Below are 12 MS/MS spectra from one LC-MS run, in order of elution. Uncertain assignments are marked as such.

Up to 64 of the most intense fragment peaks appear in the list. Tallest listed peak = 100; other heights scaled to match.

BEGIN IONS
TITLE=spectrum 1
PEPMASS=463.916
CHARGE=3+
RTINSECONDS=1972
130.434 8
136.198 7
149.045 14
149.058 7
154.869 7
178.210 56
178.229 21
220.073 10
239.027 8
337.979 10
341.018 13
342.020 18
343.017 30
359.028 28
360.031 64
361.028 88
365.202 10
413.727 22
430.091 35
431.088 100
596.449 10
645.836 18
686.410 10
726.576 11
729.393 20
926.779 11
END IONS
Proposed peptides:
1) VVSFMPGLHFQK: fairly high
PTMs: none; Calculated mass: 1388.7275 Da; From protein: Protein FAM186A (FAM186A, A6NE01); Organism: Homo sapiens; Neutral mass: 1388.726 Da
Ions assigned: y6 2+ 365.202; y7 2+ 413.727; y11 2+ 645.836; y6 729.393

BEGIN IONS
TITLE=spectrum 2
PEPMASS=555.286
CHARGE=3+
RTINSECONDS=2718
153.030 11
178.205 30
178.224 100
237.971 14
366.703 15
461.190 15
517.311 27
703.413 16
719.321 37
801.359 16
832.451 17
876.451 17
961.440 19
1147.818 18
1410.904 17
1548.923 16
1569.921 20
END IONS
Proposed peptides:
1) RLDSSC(+57.02)LESVK(+114.04)QK: fairly high
PTMs: carbamidomethylation on C6 and a diglycine remnant of ubiquitin on K11; Calculated mass: 1662.8359 Da; From protein: Denticleless protein homolog (DTL, Q9NZJ0); Organism: Homo sapiens; Neutral mass: 1662.836 Da
Ions assigned: y3 517.311; y5 703.413; b6 719.321; y6 832.451; b8 961.440

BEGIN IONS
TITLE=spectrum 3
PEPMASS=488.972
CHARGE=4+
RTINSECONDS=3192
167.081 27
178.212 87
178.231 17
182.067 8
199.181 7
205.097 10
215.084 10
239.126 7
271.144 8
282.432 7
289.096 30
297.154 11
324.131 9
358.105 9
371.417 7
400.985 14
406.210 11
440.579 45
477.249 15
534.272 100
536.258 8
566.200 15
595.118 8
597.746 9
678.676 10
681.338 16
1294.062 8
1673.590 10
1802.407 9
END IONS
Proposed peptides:
1) EMDAHPK(+114.04)ADYFGAC(+57.02)VK: fairly high
PTMs: a diglycine remnant of ubiquitin on K7 and carbamidomethylation on C14; Calculated mass: 1951.8557 Da; From protein: LIM domain-containing protein 1 (LIMD1, Q9UGP4); Organism: Homo sapiens; Neutral mass: 1951.859 Da
Ions assigned: y4 2+ 239.126; int(GAC(+57.02)) 289.096; int(DAH) 324.131; b3-H2O 358.105; y3 406.210; y4 477.249; y5 534.272; b5-H2O 566.200; y6 681.338

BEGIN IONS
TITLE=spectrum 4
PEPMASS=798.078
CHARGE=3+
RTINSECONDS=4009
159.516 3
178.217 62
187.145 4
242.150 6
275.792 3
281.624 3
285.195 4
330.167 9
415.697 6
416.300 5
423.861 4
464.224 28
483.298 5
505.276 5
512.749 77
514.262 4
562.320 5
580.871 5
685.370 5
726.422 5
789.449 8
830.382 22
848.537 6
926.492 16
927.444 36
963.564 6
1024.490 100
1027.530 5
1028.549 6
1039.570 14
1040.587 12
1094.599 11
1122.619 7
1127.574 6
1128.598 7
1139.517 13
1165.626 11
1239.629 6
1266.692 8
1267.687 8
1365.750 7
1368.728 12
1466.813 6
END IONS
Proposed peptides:
1) IQK(+114.04)ELAEITLDPPPNC(+57.02)SAGPK: fairly high
PTMs: a diglycine remnant of ubiquitin on K3 and carbamidomethylation on C16; Calculated mass: 2391.2104 Da; Neutral mass: 2391.212 Da
Ions assigned: b2 242.150; int(TLD) 330.167; y8 2+ 415.697; y9 2+ 464.224; y10 2+ 512.749; b5 726.422; y8 830.382; b7 926.492; y9 927.444; y10 1024.490; b8 1039.570; b9-H2O 1122.619; y11 1139.517; b11 1368.728

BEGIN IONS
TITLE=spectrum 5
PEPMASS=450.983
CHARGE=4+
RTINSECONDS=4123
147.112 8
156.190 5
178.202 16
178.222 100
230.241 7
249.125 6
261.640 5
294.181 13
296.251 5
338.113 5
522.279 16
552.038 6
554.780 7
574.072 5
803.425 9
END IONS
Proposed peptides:
1) EFALK(+114.04)HLPNDPMFK: low
Neutral mass: 1799.903 Da
Ions assigned: y1 147.112; a2 249.125; y4 2+ 261.640; y2 294.181; y4 522.279

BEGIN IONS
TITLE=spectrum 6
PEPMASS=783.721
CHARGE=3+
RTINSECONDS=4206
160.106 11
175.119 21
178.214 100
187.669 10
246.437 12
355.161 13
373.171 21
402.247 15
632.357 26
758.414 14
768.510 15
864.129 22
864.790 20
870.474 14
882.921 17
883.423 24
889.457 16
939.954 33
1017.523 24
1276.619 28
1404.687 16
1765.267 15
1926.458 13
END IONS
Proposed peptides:
1) VGDTVLGMATQC(+57.02)VQMK(+114.04)NVQR: fairly high
PTMs: carbamidomethylation on C12 and a diglycine remnant of ubiquitin on K16; Calculated mass: 2348.1399 Da; From protein: Protein argonaute-2 (AGO2, Q9UKV8); Organism: Homo sapiens; Neutral mass: 2348.141 Da
Ions assigned: y1 175.119; b4-H2O 355.161; b4 373.171; y3 402.247; y5 758.414; y14 2+ 882.921; y14 2+ isotope 883.423; y6 889.457; y7 1017.523; y9 1276.619; y10 1404.687

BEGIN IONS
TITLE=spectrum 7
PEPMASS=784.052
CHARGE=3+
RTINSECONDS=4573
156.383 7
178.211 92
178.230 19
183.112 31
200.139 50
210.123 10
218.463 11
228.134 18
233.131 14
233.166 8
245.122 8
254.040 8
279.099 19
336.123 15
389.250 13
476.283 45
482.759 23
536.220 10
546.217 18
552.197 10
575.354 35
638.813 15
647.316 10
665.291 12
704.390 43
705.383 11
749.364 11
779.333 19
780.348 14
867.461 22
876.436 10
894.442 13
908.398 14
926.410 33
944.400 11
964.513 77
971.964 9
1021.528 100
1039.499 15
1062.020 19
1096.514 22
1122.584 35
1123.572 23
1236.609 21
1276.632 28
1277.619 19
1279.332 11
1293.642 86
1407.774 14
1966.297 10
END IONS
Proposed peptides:
1) QVYDGFSFIGNTGPYEVSK(+114.04)K: high
PTMs: a diglycine remnant of ubiquitin on K19; Calculated mass: 2349.1277 Da; From protein: Translin-associated protein X (TSNAX, Q99598); Organism: Homo sapiens; Neutral mass: 2349.134 Da
Ions assigned: a2 200.139; b2-H2O 210.123; b2 228.134; int(YD) 279.099; y2 389.250; y3 476.283; y7 2+ 482.759; b5-NH3 546.217; y4 575.354; y11-NH3 2+ 638.813; y11 2+ 647.316; y5 704.390; b7-H2O 779.333; y6 867.461; y15 2+ 894.442; b8-H2O 926.410; b8 944.400; y7 964.513; y17-NH3 2+ 971.964; y8 1021.528; b9-H2O 1039.499; y18 2+ 1062.020; b10-H2O 1096.514; y9 1122.584; y10 1236.609; y11-NH3 1276.632; y11 1293.642

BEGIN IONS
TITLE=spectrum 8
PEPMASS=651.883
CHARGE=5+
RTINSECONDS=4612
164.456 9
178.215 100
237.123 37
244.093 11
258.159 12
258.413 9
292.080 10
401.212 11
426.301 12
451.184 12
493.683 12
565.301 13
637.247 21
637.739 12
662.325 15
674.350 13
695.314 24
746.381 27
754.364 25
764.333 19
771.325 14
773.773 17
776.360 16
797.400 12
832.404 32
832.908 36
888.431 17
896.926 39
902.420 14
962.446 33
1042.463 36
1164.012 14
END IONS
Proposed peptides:
1) TYADYESVNEC(+57.02)MEGVC(+57.02)K(+114.04)MYEEHLKR: low
2) TYADYESVNEC(+57.02)MEGVC(+57.02)KMYEEHLK(+114.04)R: very low
From protein: Enhancer of rudimentary homolog (ERH, P84090); Organism: Homo sapiens; Neutral mass: 3254.379 Da
Ions assigned for the leading candidate: a2 237.123; int(NE) 244.093; int(C(+57.02)M) 292.080; b4 451.184; y9 2+ 674.350; y15 3+ 695.314; y10 2+ 754.364; y12 2+ 832.404; y12 2+ isotope 832.908; y13-NH3 2+ 888.431; y13 2+ 896.926; y14 2+ 962.446; y15 2+ 1042.463; y17 2+ 1164.012

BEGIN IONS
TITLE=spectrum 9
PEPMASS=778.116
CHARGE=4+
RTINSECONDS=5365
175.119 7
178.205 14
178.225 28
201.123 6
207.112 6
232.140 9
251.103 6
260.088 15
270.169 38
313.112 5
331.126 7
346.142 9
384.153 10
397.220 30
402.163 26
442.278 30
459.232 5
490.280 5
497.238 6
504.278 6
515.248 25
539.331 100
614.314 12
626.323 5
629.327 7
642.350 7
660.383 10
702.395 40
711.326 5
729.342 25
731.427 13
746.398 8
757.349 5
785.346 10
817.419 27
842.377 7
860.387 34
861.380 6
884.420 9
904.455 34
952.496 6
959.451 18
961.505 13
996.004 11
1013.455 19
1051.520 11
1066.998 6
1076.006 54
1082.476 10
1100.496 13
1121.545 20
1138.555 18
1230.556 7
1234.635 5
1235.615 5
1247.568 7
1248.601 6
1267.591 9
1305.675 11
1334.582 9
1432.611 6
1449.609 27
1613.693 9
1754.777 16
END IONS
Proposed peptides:
1) SGDAAIVDMVPGK(+114.04)PMC(+57.02)VESFSDYPPLGR: high
PTMs: a diglycine remnant of ubiquitin on K13 and carbamidomethylation on C16; Calculated mass: 3108.4355 Da; Neutral mass: 3108.435 Da
Ions assigned: y1 175.119; y2 232.140; b3 260.088; y5 2+ 270.169; b4-H2O 313.112; b4 331.126; int(VDM) 346.142; b5-H2O 384.153; int(PGK(+114.04)) 397.220; b5 402.163; y4 442.278; b6-H2O 497.238; b6 515.248; y5 539.331; b7 614.314; y6 702.395; b8-H2O 711.326; b8 729.342; int(PGK(+114.04)PMC(+57.02)) 785.346; y7 817.419; b9-H2O 842.377; b9 860.387; y8 904.455; b10 959.451; y9 1051.520; y18-H2O 2+ 1066.998; y18 2+ 1076.006; y10 1138.555; y11 1267.591; b24 2+ 1334.582; y15 1754.777

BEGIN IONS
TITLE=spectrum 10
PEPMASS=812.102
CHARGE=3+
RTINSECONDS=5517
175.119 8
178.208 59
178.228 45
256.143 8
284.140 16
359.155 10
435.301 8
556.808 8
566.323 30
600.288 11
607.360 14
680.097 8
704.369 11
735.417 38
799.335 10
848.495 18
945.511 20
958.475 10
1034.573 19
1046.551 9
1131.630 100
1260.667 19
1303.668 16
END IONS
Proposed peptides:
1) GLSK(+114.04)GFGLATQEPWIQFATIR: high
PTMs: a diglycine remnant of ubiquitin on K4; Calculated mass: 2433.2805 Da; From protein: ATP-binding cassette sub-family C member 10 (ABCC10, Q5T3U5); Organism: Homo sapiens; Neutral mass: 2433.284 Da
Ions assigned: y1 175.119; int(PW-CO) 256.143; int(PW) 284.140; int(TQE) 359.155; y9 2+ 566.323; y5 607.360; b6 704.369; y6 735.417; y7 848.495; b9 945.511; y8 1034.573; b10 1046.551; y9 1131.630; y10 1260.667; b12 1303.668

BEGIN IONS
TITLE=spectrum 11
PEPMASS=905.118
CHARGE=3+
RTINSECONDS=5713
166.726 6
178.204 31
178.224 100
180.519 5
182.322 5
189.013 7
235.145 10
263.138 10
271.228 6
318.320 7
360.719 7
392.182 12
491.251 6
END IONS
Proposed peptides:
1) YVEVYEINNEDVDALMK(+114.04)SLQVK: low
Neutral mass: 2712.332 Da
Ions assigned: a2 235.145; b2 263.138; b3 392.182; b4 491.251

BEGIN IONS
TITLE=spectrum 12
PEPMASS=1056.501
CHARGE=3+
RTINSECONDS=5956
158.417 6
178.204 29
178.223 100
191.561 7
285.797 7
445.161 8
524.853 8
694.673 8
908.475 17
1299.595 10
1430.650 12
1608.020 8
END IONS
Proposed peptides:
1) FAC(+57.02)AVVC(+57.02)IQK(+114.04)ADIFMFDEPSSYLDVK: low
Neutral mass: 3166.481 Da
Ions assigned: y8 908.475; y11 1299.595; y12 1430.650

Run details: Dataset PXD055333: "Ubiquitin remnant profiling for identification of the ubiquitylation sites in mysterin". This one is from Homo sapiens. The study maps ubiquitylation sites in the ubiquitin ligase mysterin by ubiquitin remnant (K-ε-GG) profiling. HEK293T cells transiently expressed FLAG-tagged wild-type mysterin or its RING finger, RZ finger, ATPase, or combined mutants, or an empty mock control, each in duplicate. The sample: strain: HEK293T; material: cells; extract: K-ε-GG ubiquitin remnant peptide enrichment. Proteolysis was carried out with trypsin. MS instrument: Orbitrap Fusion Lumos | fragmentation: HCD.